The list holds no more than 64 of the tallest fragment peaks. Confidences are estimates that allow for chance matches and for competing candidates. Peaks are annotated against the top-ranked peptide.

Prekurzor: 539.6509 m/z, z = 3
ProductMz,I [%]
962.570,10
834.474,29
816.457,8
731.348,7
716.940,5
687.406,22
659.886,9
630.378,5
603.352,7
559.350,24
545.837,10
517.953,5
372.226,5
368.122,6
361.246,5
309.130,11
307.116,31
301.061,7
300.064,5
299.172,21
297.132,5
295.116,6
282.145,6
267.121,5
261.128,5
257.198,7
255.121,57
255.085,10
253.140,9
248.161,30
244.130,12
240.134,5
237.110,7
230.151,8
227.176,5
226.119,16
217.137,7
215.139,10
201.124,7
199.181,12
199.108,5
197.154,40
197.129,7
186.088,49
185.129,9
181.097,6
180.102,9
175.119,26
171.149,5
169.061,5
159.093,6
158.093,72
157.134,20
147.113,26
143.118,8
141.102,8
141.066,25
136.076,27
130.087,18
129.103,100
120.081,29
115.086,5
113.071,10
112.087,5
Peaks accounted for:
147.113 → y1
248.161 → y2
361.246 → y3
559.350 → y5
630.378 → y6
687.406 → y7
834.474 → y8
962.570 → y9
545.837 → y10^2
603.352 → y11^2
659.886 → y12^2
186.088 → b2
299.172 → b3
129.103 → y1-18
130.087 → y1-17
230.151 → y2-18
816.457 → y8-18
169.061 → b2-17
282.145 → b3-17
158.093 → a2
157.134 → internal AI-28
181.097 → internal PT-18
185.129 → internal AI
197.129 → internal TI-18
199.108 → internal PT
199.181 → internal IL-28
215.139 → internal TI
226.119 → internal GAP
227.176 → internal IL
244.130 → internal DK
257.198 → internal KK
372.226 → internal DKK
120.081 → Imm-F
Candidates:
* NAILDKKFGAPTITK (firm)
Calculated monoisotopic mass: 1615.9297 Da
Precursor error: +0.7 ppm
Bond coverage: 12 of 14
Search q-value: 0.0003
Stretches of unproven order: N1-A2, P11-T12

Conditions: Origin (species): Nitrospira moscoviensis. Sample details: strain: M-1; genome: NZ_CP011801.1; material: cells; medium: NOB mineral salts medium with nitrite; setting: membrane bioreactor, steady state; extract: membrane protein fraction (DDM solubilised). Digestion: trypsin. Note that the instrument was Q Exactive.